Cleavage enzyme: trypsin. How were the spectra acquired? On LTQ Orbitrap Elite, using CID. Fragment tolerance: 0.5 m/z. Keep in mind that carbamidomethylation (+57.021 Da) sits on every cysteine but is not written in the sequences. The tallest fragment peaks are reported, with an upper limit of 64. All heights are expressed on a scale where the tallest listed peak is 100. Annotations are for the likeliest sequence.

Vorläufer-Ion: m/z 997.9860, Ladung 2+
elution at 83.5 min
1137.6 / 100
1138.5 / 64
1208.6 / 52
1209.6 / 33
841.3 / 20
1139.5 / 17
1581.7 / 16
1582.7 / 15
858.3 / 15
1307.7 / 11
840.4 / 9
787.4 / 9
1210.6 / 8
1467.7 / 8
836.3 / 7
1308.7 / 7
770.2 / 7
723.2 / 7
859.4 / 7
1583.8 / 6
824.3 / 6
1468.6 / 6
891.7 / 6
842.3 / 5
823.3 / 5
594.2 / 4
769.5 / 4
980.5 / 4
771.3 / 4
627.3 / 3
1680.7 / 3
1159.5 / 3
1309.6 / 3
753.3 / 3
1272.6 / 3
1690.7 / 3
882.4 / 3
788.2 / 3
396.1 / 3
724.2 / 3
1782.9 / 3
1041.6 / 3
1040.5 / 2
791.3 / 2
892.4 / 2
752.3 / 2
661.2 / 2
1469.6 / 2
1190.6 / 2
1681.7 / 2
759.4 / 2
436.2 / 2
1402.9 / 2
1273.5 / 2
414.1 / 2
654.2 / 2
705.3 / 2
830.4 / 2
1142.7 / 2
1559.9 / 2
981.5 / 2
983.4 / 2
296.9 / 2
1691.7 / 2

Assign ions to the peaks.
436.2 -> y4, 594.2 -> y6, 723.2 -> y7, 836.3 -> y8, 983.4 -> y9, 1040.5 -> y10, 1137.6 -> y11, 1208.6 -> y12, 1307.7 -> y13, 1467.7 -> y14, 1581.7 -> y15, 791.3 -> y15^2, 1680.7 -> y16, 787.4 -> b7, 858.3 -> b8, 1159.5 -> b11, 1272.6 -> b12, 1690.7 -> b16, 705.3 -> y7-18, 1190.6 -> y12-18, 882.4 -> y17-18^2, 396.1 -> b4-18, 769.5 -> b7-18, 770.2 -> b7-17, 840.4 -> b8-18, 841.3 -> b8-17, 759.4 -> a7, 830.4 -> a8, 724.2 -> y7 iso1, 771.3 -> b7-17 iso1, 842.3 -> b8-17 iso1, 859.4 -> b8 iso1, 1138.5 -> y11 iso1, 1209.6 -> y12 iso1, 1273.5 -> b12 iso1, 1308.7 -> y13 iso1, 1468.6 -> y14 iso1, 1582.7 -> y15 iso1, 1681.7 -> y16 iso1, 1691.7 -> b16 iso1

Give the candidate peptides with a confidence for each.
NVTVNCVAPGFIESAMTGK [firm]